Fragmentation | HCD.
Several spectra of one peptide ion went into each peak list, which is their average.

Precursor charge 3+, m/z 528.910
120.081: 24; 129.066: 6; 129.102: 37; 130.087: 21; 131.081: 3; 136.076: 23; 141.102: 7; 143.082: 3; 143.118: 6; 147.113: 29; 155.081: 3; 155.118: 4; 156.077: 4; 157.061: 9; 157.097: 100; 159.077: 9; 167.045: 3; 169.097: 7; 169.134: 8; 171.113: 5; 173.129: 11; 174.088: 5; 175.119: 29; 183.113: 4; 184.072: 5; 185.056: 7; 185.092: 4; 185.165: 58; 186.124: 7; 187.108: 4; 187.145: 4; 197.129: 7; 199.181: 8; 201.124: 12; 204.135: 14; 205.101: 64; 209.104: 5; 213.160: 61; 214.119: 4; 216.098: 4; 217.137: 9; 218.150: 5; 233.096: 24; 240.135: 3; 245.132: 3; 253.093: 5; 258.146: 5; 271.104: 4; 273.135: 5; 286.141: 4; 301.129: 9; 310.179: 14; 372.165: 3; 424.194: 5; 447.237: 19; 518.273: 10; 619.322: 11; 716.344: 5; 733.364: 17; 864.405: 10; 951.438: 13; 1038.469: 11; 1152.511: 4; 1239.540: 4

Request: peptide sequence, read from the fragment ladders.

The precursor appears at m/z 528.910 with charge 3+; its neutral mass is 1583.708 Da.

y ladder from the C-terminus, baseline water + proton = 19.018:
y1 147.113: +128.095 = K
y2 310.179: +163.066 = Y
y3 447.237: +137.058 = H
y4 518.273: +71.036 = A
y5 619.322: +101.049 = T
y6 733.364: +114.042 = N
y7 864.405: +131.041 = M
y8 951.438: +87.033 = S
y9 1038.469: +87.031 = S
y10 1152.511: +114.042 = N
y11 1239.540: +87.029 = S
What is left from the last y ion to MH+: 345.18 = a gap that this step does not resolve

Sequence with mass gaps: {345.18}SNSSMNTAHYK.

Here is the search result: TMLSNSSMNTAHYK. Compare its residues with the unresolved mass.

The gap of 345.18 is TML, calculated 345.172.
The whole peptide comes to 1583.707 Da, against 1583.708 measured.

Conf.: 0.99
Ion assignments:
y1-H2O 129.102
y1-NH3 130.087
immonium Y 136.076
y1 147.113
a2 205.101
b2 233.096
y2 310.179
AHY internal 372.165
y7-NH3(2+) 424.194
y3 447.237
y4 518.273
y5 619.322
y6-NH3 716.344
y6 733.364
y7 864.405
y8 951.438
y9 1038.469
y10 1152.511
y11 1239.540